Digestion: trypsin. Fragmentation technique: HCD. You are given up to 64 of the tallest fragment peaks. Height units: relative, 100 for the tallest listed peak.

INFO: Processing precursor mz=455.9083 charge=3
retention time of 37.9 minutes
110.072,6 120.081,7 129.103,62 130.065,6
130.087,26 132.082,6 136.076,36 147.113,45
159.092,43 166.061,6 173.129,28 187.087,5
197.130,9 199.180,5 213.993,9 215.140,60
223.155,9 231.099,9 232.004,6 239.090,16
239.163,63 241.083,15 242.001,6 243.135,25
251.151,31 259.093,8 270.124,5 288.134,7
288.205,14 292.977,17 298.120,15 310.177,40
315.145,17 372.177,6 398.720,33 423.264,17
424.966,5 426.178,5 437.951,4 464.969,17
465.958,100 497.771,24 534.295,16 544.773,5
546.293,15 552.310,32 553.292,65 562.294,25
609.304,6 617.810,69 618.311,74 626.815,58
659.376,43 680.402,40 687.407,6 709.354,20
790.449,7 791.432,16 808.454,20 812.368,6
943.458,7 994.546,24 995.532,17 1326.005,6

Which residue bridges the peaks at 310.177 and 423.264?
The peaks are 113.087 apart, matching leucine or isoleucine (L/I) with residue mass 113.084.

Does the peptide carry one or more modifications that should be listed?
Negative.

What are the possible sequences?
LEEWQKELYK
Match confidence: firm, 99%
Other possibilities: n/a

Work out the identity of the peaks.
{"y1-H2O": 129.103, "y1-NH3": 130.087, "immonium Y": 136.076, "y1": 147.113, "immonium W": 159.092, "a2": 215.140, "int EE-CO": 231.099, "int EE-H2O": 241.083, "b2": 243.135, "int EE": 259.093, "y2": 310.177, "int WQ": 315.145, "b3": 372.177, "y3": 423.264, "y7(2+)": 497.771, "y4-H2O": 534.295, "y4": 552.310, "y8-H2O(2+)": 553.292, "y8(2+)": 562.294, "y9-H2O(2+)": 617.810, "y9-NH3(2+)": 618.311, "y9(2+)": 626.815, "y5": 680.402, "y6-H2O": 790.449, "y6-NH3": 791.432, "y6": 808.454, "b7": 943.458, "y7": 994.546}

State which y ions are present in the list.
y1, y2, y3, y4, y5, y6, y7, y8 and y9.

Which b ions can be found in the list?
b2, b3 and b7.

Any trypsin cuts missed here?
Missed sites: 1, after K6.

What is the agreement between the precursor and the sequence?
The mass error is +4.0 ppm, as the calculated m/z is 455.9065.